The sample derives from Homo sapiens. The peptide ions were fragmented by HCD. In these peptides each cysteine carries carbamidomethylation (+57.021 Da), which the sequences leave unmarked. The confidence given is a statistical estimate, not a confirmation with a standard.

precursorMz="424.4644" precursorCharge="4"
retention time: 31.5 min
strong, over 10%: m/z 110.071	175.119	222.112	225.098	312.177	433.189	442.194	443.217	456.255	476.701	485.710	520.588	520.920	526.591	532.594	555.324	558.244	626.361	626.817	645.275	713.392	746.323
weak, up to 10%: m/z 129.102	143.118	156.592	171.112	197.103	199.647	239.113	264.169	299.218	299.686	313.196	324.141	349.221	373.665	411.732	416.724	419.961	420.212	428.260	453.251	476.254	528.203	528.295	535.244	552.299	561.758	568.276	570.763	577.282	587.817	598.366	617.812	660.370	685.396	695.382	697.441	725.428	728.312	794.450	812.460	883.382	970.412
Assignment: VGRLEAVSHTSDMHR [secure, 99%]
Mods: none
Formula: C69H115N25O23S
Error: -2.0 ppm
Bond coverage: 12 of 14
Neutral mass: 1693.828 Da
Order taken from the database: G2-R3, L4-E5
Fragment assignments: 110.071 Imm-H, 129.102 a2, 143.118 AV-CO internal, 156.592 y2++, 171.112 AV internal, 175.119 y1, 197.103 SH-CO internal, 222.112 y3++, 225.098 SH internal, 239.113 HT internal, 312.177 y2, 313.196 b3, 324.141 y8+++, 373.665 y6++, 419.961 parent-H2O++++, 420.212 parent-H2O++++ iso1, 433.189 y7-H2O++, 442.194 y7++, 443.217 y3, 456.255 GRLE internal, 476.701 y8-H2O++, 485.710 y8++, 532.594 y14+++, 535.244 y9++, 555.324 b5, 558.244 y4, 561.758 y10-H2O++, 570.763 y10++, 598.366 a6, 617.812 b12-H2O++, 626.361 b6, 626.817 b12++, 645.275 y5, 725.428 b7, 728.312 y6-H2O, 746.323 y6, 794.450 b8-H2O, 812.460 b8, 883.382 y7, 970.412 y8